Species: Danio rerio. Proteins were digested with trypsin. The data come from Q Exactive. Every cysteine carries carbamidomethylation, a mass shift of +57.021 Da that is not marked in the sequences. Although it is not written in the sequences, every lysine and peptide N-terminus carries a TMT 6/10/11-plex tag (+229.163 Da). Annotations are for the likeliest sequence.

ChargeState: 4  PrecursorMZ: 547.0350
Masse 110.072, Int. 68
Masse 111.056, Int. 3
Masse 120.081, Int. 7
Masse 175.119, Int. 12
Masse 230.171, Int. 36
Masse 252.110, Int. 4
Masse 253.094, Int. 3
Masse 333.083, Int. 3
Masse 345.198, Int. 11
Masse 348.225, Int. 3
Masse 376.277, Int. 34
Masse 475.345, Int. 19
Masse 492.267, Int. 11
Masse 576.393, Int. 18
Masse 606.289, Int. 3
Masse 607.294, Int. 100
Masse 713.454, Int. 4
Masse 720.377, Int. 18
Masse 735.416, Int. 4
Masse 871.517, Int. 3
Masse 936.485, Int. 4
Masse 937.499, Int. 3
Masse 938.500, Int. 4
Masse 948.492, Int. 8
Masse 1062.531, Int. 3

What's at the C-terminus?
Residue: lysine (K).

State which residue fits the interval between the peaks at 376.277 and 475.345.
The observed gap, 99.068, agrees with the residue mass of valine (V), 99.068.

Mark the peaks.
376.277 y_1 +K
475.345 y_2 +V
576.393 y_3 +T
713.454 y_4 +H
871.517 y_6 +GT
345.198 b_1 +D
492.267 b_2 +F
607.294 b_3 +D
720.377 b_4 +I
948.492 b_6 +ID
1062.531 b_7 +N
348.225 y_4-H2O++
252.110 int(NH)
253.094 int(HD)
110.072 H immonium
120.081 F immonium
230.171 cleaved tag

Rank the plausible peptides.
* DFDIIDNHDGTHTVK - almost certain, 99%

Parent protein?
Filamin-A isoform X1 (flna, A0A8M3AYA1), residues 926 to 940.

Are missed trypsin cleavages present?
Count: 0.